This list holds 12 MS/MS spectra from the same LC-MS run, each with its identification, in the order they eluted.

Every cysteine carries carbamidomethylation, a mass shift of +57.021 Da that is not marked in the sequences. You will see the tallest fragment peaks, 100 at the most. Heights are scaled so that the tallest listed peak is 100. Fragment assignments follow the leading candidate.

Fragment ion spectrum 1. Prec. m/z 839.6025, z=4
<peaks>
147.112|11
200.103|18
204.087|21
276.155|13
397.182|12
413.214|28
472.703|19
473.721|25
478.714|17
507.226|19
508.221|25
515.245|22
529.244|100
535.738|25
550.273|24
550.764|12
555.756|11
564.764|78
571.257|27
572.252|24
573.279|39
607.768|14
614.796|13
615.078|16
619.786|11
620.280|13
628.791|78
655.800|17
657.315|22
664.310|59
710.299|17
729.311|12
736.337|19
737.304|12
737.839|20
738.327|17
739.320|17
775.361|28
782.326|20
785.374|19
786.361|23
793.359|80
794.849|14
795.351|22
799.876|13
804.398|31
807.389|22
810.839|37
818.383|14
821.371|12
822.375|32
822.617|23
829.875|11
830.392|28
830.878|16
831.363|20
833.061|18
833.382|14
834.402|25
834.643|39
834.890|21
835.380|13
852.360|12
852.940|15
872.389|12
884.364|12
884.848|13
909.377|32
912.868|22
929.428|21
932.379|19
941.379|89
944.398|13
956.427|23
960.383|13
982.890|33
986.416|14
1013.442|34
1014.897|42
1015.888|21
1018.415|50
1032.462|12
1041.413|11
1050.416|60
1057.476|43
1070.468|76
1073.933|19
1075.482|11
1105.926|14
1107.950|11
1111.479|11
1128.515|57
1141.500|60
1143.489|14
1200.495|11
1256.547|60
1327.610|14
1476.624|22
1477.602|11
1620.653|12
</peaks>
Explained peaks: b10^2+ 529.24, y19^2+ 941.38, y7 793.36, b12^2+ 628.79, b11^2+ 564.76, y10 1070.47, y11 1141.50, y12 1256.55, b13^2+ 664.31, b11 1128.52, b10 1057.48, y20^2+ 1014.90, y16^2+ 810.84, y9 1013.44, y20-CH4SO^2+ 982.89, y19-CH4SO^2+ 909.38, y7-H2O 775.36, y3 413.21, y11^2+ 571.26, y10^2+ 535.74, y4 550.27, y8 956.43, b6 657.32, y18^2+ 912.87, y14 1476.62, b16^2+ M+1 795.35, b9 929.43, y15^2+ 782.33, b14^2+ 737.84, y9^2+ 507.23, b7 785.37, y19-H2O^2+ 932.38, y6 736.34, internal QA 200.10, b13-NH3^2+ 655.80, y13^2+ 710.30, y8^2+ 478.71, b13 1327.61, b16^2+ 794.85, y22-NH3^2+ 1105.93, y2 276.16, b20-NH3^2+ 960.38, b12-NH3^2+ 620.28, y17^2+ 884.36, y16 1620.65, y7^2+ 397.18, y17-CH4SO^2+ 852.36, b8 872.39, b14-NH3^2+ 729.31, b25^2+ 1200.50, b12-H2O^2+ 619.79, b22^2+ 1107.95, b11-NH3 1111.48, b11-H2O^2+ 555.76, y1 147.11
Possible identities:
#1 LPGHHDQSGQAQAM[Oxidation]GGM[Oxidation]GSGYDAGGYGGEHHEK (high)

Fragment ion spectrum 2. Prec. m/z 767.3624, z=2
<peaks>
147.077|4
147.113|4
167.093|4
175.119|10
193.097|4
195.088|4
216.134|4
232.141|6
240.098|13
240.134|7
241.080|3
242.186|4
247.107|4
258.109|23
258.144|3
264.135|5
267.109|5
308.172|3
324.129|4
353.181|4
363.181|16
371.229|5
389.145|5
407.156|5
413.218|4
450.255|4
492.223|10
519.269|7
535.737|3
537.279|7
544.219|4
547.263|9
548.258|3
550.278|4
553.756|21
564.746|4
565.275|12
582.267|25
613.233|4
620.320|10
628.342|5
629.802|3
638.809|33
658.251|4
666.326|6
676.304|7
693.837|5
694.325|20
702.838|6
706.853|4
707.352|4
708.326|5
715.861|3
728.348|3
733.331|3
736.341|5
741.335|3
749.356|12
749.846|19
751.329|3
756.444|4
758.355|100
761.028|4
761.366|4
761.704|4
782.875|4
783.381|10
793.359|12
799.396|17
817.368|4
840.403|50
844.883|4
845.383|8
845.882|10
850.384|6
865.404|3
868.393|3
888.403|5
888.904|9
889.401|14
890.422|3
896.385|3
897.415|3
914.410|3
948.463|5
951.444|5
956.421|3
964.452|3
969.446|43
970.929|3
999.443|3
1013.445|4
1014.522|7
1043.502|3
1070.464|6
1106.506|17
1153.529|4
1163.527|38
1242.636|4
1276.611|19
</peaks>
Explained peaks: precursor-H2O^2+ 758.36, y7 840.40, y8 969.45, y10 1163.53, y11^2+ 638.81, y10^2+ 582.27, b2 258.11, y9^2+ 553.76, y11 1276.61, y9 1106.51, y3 363.18, b2-H2O 240.10, b5 565.28, y5 620.32, y4 492.22, y6 783.38, y1 175.12, b5-H2O 547.26, a5 537.28, b6-H2O 676.30, internal KE-H2O 240.13, y2 232.14, y12^2+ 702.84, y8-H2O 951.44, internal HE 267.11, y12-H2O^2+ 693.84, internal GH-CO 167.09, b3-H2O 353.18, internal GH 195.09, internal GHE 324.13, b10-H2O 1153.53, internal LGH 308.17, b8-H2O 896.39, b7-H2O 733.33, b2-NH3 241.08, internal KE 258.14, y11-H2O^2+ 629.80
Possible identities:
#1 EQLGHEGYKEMGR (high)
Further peaks fit a co-eluting peptide: QYDISKPHDTTTK, 2+, precursor 767.38. Ions: y1 147.11, b3 407.16, y4 450.26, y7 799.40, y9 1014.52, y11 1242.64

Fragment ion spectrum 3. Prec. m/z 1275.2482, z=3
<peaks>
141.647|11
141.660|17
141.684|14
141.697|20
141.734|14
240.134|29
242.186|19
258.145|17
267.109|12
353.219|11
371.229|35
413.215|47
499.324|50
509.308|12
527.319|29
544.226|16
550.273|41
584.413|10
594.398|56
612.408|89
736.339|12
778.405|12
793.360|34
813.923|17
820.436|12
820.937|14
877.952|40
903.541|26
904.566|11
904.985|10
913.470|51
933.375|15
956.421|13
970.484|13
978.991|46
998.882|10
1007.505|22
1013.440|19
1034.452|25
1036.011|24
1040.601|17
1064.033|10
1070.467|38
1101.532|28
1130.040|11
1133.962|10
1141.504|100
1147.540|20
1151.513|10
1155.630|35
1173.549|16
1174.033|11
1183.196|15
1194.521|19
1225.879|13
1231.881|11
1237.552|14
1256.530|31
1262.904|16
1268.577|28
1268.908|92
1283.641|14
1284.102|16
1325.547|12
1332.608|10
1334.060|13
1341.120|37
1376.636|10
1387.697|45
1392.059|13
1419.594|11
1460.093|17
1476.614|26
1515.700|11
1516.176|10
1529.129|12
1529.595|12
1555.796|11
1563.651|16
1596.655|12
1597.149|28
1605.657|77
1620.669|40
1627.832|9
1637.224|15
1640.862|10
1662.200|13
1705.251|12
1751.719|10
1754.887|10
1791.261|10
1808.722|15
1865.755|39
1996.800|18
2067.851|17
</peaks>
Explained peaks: b5 612.41, b5-H2O 594.40, b17^2+ 913.47, b4 499.32, y3 413.22, b18^2+ 978.99, y4 550.27, b16^2+ 877.95, y10 1070.47, b3 371.23, b10 1155.63, y7 793.36, b8 903.54, b20^2+ 1036.01, b19^2+ 1007.51, b2 242.19, y9 1013.44, b9 1040.60, b15^2+ 813.92, y2-H2O 258.15, internal PGHHD 544.23, y8 956.42, b18-NH3^2+ 970.48, y6 736.34, b14^2+ 778.41, b14 1555.80, b3-H2O 353.22, a5 584.41, b30^2+ 1516.18, b16 1754.89
Possible identities:
#1 IKEKLPGHHDQSGQAQAMGGM[Oxidation]GSGYDGGGYGGEHHEK (fairly high)

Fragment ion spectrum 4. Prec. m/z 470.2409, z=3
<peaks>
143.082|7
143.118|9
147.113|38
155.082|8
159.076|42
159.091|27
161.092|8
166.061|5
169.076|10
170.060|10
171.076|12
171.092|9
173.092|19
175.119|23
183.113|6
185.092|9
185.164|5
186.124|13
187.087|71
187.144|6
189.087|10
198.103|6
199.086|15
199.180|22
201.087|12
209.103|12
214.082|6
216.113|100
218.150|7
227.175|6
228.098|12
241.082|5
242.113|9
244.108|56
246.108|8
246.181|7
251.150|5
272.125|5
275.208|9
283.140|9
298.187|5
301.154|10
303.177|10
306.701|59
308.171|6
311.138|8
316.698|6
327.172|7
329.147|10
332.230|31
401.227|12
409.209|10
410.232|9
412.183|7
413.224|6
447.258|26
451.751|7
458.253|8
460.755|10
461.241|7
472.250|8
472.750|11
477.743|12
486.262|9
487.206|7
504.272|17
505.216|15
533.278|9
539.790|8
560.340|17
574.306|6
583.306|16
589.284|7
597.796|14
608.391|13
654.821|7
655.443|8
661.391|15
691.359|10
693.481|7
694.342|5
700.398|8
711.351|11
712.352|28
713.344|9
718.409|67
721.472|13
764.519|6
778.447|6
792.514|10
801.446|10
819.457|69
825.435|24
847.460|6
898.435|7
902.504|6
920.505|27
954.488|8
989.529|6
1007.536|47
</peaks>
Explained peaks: a2 216.11, y8 819.46, y7 718.41, b2 244.11, y10 1007.54, internal SA 159.08, y1 147.11, y3 332.23, y9 920.51, Imm-W 159.09, y4 447.26, y10^2+ 504.27, y5 560.34, y12^2+ 583.31, y6 661.39, internal GK 186.12, internal ST-H2O 171.08, internal SAS-H2O 228.10, y8-H2O^2+ 401.23, internal ST 189.09, y9^2+ 460.76, y8-H2O 801.45, y2 275.21, y8^2+ 410.23, internal SAS 246.11, internal ST-CO 161.09, y7-H2O 700.40, y11^2+ 539.79, y9-H2O^2+ 451.75, y10-H2O 989.53, y12-H2O^2+ 574.31
Possible identities:
#1 GWSASTTGTIDGKK (high)

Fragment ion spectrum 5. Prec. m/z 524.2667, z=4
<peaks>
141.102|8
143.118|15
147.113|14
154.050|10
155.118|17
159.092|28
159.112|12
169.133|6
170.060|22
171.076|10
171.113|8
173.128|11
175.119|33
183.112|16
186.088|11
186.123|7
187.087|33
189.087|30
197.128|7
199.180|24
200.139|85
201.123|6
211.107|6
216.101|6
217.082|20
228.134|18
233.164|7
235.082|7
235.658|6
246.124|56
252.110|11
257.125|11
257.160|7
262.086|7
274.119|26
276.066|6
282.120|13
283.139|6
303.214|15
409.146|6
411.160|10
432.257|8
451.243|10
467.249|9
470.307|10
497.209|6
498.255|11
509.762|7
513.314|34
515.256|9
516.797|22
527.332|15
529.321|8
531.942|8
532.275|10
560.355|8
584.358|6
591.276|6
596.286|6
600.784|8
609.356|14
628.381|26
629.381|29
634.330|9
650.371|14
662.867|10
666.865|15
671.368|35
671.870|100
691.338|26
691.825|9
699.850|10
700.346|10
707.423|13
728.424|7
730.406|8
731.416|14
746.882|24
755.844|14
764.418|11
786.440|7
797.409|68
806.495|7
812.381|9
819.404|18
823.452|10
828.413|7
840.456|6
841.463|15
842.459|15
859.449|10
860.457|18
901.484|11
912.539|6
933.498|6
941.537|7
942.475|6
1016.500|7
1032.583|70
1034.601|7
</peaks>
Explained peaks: y8 1032.58, y13^2+ 797.41, a2 246.12, y1 175.12, Imm-W 159.09, b2 274.12, y12^2+ 746.88, y8^2+ 516.80, y11^2+ 666.87, y2 303.21, y10^2+ 609.36, y5 707.42, y12^3+ 498.26, y13^3+ M+1 532.28, y4 560.36, y13^3+ 531.94, y3 432.26, y6 806.50
Possible identities:
#1 SWNITCDGKPEVFKEKR (high)
Further peaks fit a co-eluting peptide: LLPRGESSVTGPVVR, 3+, precursor 522.97. Ions: y4 470.31, y5 527.33, y6 628.38, b8 840.46

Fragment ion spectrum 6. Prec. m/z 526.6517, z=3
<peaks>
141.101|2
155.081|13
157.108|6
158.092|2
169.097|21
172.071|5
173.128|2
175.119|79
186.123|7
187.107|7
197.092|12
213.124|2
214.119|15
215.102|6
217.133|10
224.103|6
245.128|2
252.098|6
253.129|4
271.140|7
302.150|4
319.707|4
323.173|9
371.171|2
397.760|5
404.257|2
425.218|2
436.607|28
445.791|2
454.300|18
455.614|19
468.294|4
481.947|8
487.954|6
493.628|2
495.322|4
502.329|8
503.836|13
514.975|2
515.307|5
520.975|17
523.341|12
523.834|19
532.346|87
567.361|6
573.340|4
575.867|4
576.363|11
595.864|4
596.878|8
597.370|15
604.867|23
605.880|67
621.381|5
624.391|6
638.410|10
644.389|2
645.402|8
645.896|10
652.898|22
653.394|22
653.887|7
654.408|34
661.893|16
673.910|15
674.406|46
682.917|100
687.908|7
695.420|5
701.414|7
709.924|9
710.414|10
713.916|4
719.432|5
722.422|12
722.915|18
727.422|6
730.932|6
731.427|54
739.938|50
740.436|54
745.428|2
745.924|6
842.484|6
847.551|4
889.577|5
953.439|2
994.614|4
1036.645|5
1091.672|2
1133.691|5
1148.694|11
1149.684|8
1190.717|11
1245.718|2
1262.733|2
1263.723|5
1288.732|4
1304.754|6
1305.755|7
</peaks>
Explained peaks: y12^2+ 682.92, y9^2+ 532.35, y1 175.12, y10^2+ 605.88, y13-NH3^2+ 731.43, y13^2+ M+1 740.44, y13^2+ 739.94, y12-NH3^2+ 674.41, y11^2+ 654.41, y11^3+ 436.61, y9-NH3^2+ 523.83, y12^3+ 455.61, y7^2+ 454.30, precursor-NH3^3+ 520.98, b2 214.12, y10-NH3^2+ 597.37, y8^2+ 503.84, internal GP 155.08, b2-NH3 197.09, y11-NH3^2+ 645.90, internal PF-CO 217.13, y5 638.41, b3 271.14, a2 186.12, y1-H2O 157.11, internal NG 172.07, y5-NH3 621.38, y6^2+ 397.76, internal GPF 302.15, y8-NH3^2+ 495.32, b3-H2O 253.13, y5^2+ 319.71, internal PF 245.13, y1-NH3 158.09, y13^3+ 493.63, y7-NH3^2+ 445.79
Possible identities:
#1 VNGPFGVIRPPLRR (high)

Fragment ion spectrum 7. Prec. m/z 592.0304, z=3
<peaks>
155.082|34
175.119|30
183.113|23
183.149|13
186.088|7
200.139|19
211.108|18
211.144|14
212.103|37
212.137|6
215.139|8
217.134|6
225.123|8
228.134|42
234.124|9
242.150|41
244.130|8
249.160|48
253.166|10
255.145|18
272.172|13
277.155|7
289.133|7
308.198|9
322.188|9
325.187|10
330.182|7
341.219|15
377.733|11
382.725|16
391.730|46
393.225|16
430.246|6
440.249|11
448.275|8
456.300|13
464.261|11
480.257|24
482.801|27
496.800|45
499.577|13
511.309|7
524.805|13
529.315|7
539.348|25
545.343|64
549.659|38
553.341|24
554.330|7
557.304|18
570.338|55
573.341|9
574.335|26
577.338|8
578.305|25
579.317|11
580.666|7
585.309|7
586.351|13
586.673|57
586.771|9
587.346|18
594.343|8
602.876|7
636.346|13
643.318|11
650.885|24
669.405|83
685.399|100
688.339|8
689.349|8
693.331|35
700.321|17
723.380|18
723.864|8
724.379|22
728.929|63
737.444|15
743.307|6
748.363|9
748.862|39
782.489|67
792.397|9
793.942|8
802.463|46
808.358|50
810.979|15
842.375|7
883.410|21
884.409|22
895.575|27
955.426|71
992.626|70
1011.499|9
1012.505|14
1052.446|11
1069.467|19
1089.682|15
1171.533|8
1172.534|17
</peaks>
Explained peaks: b6 685.40, y6 669.41, y9 992.63, y7 782.49, y10^2+ 545.34, y5 570.34, b7^2+ 391.73, b9^2+ 496.80, y1 175.12, y8 895.58, b10^2+ 553.34, b12-H2O^2+ 650.89, b5 557.30, y2-NH3 255.15, b7-H2O^2+ 382.73, y10 1089.68, precursor-NH3^3+ 586.35, y2 272.17, b2-NH3 253.17, internal PPL 308.20, b11^2+ 602.88, y15^3+ 554.33
Possible identities:
#1 IRDATKPPLIVNALPR (high)

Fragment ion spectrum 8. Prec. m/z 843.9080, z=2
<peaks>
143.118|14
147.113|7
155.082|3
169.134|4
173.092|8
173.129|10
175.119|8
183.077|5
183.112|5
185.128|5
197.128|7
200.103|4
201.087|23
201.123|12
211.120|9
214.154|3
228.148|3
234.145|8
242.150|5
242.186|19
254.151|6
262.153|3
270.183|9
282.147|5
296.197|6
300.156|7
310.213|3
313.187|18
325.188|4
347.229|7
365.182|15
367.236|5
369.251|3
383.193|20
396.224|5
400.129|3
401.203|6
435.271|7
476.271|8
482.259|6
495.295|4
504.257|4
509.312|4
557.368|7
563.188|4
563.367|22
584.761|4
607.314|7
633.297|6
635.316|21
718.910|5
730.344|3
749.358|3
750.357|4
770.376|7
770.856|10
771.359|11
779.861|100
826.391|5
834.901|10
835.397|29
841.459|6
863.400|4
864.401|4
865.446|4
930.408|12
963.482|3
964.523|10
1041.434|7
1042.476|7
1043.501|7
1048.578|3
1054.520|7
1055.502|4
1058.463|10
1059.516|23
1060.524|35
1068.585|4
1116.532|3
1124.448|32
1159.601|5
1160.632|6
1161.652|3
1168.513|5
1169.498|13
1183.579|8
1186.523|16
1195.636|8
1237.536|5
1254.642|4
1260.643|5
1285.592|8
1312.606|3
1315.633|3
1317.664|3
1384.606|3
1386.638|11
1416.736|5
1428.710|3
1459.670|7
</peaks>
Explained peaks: b9 1124.45, precursor-NH3^2+ 835.40, y4 563.37, b12^2+ M+1 771.36, b12^2+ 770.86, precursor-H2O^2+ 834.90, b2-NH3 211.12, y1 147.11, y11 1459.67, y8 1054.52, b5 633.30, b10 1237.54, b4 504.26, b2 228.15, y10 1312.61, b11 1384.61, y11^2+ 730.34
Possible identities:
#1 ARFEEMNMDLFRK (fairly high)
Further peaks fit a co-eluting peptide: EAVTVQQCYMELSK, 2+, precursor 843.40. Ions: b2 201.09, y2 234.15, b3 300.16, y3 347.23, b4 401.20, y4 476.27, y5 607.31, y6 770.38, y7 930.41, y8 1058.46, y9 1186.52, y10 1285.59, y11 1386.64

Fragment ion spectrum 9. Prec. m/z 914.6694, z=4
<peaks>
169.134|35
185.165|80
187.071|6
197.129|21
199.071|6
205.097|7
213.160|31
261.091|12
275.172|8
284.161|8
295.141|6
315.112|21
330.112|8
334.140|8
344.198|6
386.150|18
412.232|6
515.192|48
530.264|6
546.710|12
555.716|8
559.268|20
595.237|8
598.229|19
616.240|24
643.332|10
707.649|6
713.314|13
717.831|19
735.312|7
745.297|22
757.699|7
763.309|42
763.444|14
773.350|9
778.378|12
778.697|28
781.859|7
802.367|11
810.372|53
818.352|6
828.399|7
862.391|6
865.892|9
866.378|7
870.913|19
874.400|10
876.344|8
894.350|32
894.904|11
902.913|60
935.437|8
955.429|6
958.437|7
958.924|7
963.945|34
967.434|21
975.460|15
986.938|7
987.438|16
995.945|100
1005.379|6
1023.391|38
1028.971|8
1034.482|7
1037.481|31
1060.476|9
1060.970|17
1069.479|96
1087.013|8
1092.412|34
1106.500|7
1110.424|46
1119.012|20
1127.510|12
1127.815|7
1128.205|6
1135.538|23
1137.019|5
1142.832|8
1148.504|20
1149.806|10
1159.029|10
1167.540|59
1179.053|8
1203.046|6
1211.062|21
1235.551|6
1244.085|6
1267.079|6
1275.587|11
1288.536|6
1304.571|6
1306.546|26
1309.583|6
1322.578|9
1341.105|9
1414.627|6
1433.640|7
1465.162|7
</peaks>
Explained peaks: y18^2+ 995.95, y19^2+ 1069.48, a2 185.17, y16^2+ 902.91, y21^2+ 1167.54, y14^2+ 810.37, internal PGCAE 515.19, internal PV-CO 169.13, y18-CH4SO^2+ 963.95, b2 213.16, y19-CH4SO^2+ 1037.48, y21^3+ 778.70, internal PGCAET 616.24, y21-CH4SO^2+ 1135.54, internal PV 197.13, internal PGC 315.11, y17^2+ 967.43, y22^2+ 1211.06, y4 559.27, y31^3+ 1148.50, y20^2+ 1119.01, y16-CH4SO^2+ 870.91, y12^2+ 717.83, internal PGCA 386.15, y19-NH3^2+ 1060.97, y18-NH3^2+ 987.44, b9 975.46, y19^3+ 713.31, y14-CH4SO^2+ 778.38, internal ME 261.09, y23^2+ 1275.59, y15^2+ 874.40, y21-NH3^2+ 1159.03, b12 1322.58, y24^2+ 1341.11, y19-H2O^2+ 1060.48, y15-NH3^2+ 865.89, y13-NH3^2+ 773.35, y20-CH4SO^2+ 1087.01, y22-CH4SO^2+ 1179.05, y17-CH4SO^2+ 935.44, y2 275.17, internal SPV 284.16, internal FGE 334.14, y17-H2O^2+ 958.44, y18-H2O^2+ 986.94, b10 1106.50, internal FG 205.10, b8 828.40, y13^2+ 781.86, y8 1034.48, y17-NH3^2+ 958.92, y26^2+ 1465.16, y3 412.23, y25^2+ 1414.63, b11 1235.55, internal GE 187.07, b12-H2O 1304.57, y23-NH3^2+ 1267.08, internal PVF 344.20, internal PVFGE 530.26
Possible identities:
#1 VIPGCAETFMESPVFGEGQGQGQSQGFRDM[Oxidation]HQK (high)

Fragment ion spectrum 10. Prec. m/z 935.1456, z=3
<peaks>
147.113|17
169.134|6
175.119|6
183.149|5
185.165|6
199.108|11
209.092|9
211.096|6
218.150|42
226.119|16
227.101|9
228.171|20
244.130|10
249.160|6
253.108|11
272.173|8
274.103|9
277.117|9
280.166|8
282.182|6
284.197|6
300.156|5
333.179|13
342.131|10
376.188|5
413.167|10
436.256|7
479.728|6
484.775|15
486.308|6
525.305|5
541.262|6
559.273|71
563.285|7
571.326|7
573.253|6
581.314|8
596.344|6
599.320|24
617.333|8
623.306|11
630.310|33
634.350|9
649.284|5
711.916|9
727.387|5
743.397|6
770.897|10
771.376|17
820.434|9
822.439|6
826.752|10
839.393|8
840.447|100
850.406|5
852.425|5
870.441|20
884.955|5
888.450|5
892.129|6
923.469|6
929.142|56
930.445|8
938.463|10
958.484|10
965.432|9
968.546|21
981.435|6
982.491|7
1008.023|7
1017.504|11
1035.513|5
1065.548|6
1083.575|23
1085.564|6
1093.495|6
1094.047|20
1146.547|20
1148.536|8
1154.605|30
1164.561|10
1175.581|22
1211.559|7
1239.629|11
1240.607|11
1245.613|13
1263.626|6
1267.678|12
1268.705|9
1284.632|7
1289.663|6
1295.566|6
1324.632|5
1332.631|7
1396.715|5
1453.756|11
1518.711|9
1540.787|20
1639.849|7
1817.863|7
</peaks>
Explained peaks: y8 840.45, y5 559.27, precursor-H2O^3+ 929.14, y2 218.15, y6 630.31, y11 1154.61, b5-H2O 599.32, y10 1083.58, y22^2+ 1175.58, y9 968.55, internal VK 228.17, y21^2+ 1094.05, b8-H2O 870.44, y15 1540.79, b10-H2O 1146.55, b7-H2O 771.38, y1 147.11, y9^2+ 484.78, y3 333.18, b11-H2O 1245.61, y12 1267.68, b11-H2O^2+ 623.31, b9-H2O 1017.50, y14 1453.76, y23^2+ 1239.63, a2 199.11, y18^2+ 958.48, y23^3+ 826.75, b10 1164.56, internal DK 244.13, internal PED 342.13, y15^2+ 770.90, internal APED 413.17, y12^2+ 634.35, internal FE 277.12, internal SGE 274.10, b14-H2O 1518.71, y16^2+ 820.43, b2-H2O 209.09, b2 227.10, b5 617.33, b17-H2O 1817.86, b18^2+ 982.49, b24-H2O^2+ 1284.63, b4-H2O 436.26, y19^2+ 1008.02, y16 1639.85, y7 743.40, b11 1263.63, y5-H2O 541.26, y20^2+ 1065.55, y8-H2O 822.44, y25^3+ 892.13, internal PIA 282.18, internal GEL 300.16, b16-NH3^2+ 852.43, y14^2+ 727.39, b9 1035.51, b8 888.45, internal VFE 376.19, y17^2+ 884.96
Possible identities:
#1 EPVKYGDVFEVSGELADKPIAPEDAK (high)

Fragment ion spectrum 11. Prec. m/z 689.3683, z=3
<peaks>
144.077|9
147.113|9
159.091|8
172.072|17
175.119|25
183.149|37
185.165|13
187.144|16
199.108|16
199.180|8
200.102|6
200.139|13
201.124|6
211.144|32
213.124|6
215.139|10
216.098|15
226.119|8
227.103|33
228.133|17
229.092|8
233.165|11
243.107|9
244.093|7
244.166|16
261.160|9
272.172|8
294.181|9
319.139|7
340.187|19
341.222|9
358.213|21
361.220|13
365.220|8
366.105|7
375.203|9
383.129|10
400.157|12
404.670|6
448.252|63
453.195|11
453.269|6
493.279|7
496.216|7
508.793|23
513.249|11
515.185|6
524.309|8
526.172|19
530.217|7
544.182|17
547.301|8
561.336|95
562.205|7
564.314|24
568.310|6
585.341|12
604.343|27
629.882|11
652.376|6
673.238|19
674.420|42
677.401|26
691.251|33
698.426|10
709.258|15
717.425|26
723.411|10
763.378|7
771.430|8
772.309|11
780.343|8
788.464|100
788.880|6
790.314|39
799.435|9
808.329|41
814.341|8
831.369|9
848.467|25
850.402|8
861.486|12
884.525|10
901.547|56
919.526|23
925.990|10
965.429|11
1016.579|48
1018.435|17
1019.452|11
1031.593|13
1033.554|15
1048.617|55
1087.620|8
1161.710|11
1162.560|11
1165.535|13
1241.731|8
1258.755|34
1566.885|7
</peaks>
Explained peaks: y7 788.46, y5 561.34, y4 448.25, y8 901.55, y9 1048.62, y6 674.42, b8 808.33, b8-H2O 790.31, internal PL-CO 183.15, y11 1258.76, b7-H2O 691.25, internal PL 211.14, y1 175.12, internal PLF 358.21, internal LN 228.13, b6-H2O 544.18, a3 216.10, b7 709.26, y9-NH3 1031.59, b11 1165.54, y3 361.22, internal LN-CO 200.14, internal PLFLN 585.34, internal LF-CO 233.17, y11^2+ 629.88, y10 1161.71, y8-NH3 884.53, internal PLFLNL 698.43, internal FLN 375.20, internal LF 261.16, y7-NH3 771.43, y11-NH3 1241.73, b3 244.09, internal IS 201.12
Possible identities:
#1 EGGCGTFVPLFLNLISSVR (high)
Further peaks fit a co-eluting peptide: TNENAMISTLAGR, 2+, precursor 689.35. Ions: y6 604.34, y7 717.43, y8 848.47, y10 1033.55

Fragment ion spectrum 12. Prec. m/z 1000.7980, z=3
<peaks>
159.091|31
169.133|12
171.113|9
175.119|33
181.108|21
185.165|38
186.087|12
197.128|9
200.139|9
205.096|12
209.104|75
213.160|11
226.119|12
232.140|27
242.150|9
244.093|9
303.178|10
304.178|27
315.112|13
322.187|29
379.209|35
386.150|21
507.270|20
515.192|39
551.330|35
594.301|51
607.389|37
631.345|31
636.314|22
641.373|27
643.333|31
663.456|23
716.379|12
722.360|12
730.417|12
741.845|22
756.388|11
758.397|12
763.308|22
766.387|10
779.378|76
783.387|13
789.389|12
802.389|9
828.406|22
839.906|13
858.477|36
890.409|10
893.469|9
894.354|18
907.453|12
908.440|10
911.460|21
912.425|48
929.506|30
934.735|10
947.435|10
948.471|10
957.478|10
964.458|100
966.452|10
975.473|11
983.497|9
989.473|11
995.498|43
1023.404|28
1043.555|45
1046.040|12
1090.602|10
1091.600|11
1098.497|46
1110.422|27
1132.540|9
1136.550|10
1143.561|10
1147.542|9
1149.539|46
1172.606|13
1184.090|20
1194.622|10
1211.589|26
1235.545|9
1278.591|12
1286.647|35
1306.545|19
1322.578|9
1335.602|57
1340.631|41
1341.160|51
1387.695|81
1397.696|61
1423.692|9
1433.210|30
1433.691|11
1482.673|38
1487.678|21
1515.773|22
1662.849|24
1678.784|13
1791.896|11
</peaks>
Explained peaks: y9 964.46, y7 779.38, y13 1335.60, y5 594.30, y11 1149.54, internal PGCAE 515.19, y14 1482.67, a2 185.17, y3 379.21, y1 175.12, y2 322.19, y2-H2O 304.18, y14^2+ 741.85, b8 828.41, internal PGCA 386.15, y4 507.27, y16^2+ 839.91, y16 1678.78, internal PGC 315.11, y8 907.45, y12 1278.59, y6 722.36, b2 213.16, b9 975.47, y8-NH3 890.41, y9-NH3 947.44, internal GEG 244.09, b12 1322.58, b11 1235.55
Possible identities:
#1 VIPGCAETFMESPVFGEGQGQGQSQGFR (high)
Further peaks fit a co-eluting peptide: HAIGEQFEWIEFKTNENAQVNTLAGR, 3+, precursor 1001.50. Ions: b2 209.10, y2 232.14, y3 303.18, b6 636.31, y7 730.42, y8 858.48, b8 912.43, y10 1043.56, b9 1098.50, y11 1172.61, b10 1211.59, y12 1286.65, b11 1340.63, y13 1387.70, y15 1662.85, y16 1791.90

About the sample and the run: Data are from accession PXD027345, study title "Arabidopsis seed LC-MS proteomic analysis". The sample was obtained from Arabidopsis thaliana. Sample conditions: strain: Columbia-0; material: germinating seeds; genotype: wild type; extract: total protein, chloroform/methanol precipitation, tryptic digest. The digesting enzyme was trypsin. For these measurements the instrument was Q Exactive HF and fragmentation was done by HCD.